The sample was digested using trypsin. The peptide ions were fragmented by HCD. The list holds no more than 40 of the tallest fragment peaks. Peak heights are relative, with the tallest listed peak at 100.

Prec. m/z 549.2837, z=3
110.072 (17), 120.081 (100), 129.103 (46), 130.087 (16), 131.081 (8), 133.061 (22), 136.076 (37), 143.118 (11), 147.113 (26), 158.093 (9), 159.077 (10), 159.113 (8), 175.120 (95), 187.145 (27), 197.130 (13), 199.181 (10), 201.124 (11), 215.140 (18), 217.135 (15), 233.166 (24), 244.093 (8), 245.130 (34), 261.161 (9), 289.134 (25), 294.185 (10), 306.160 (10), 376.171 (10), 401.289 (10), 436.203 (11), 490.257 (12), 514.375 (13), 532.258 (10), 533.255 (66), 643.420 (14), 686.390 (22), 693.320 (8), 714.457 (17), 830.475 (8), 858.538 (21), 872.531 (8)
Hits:
1. ASDSANLDSAAELLLR (0.45)
2. ASDSANLDSAAELLIR (0.45)
The sequence fits with Ile and with Leu.
Ion assignments (top candidate): 131.081 a2; 158.093 y1-NH3; 159.077 b2; 175.120 y1; 401.289 y3; 514.375 y4; 643.420 y5; 714.457 y6; 872.531 y8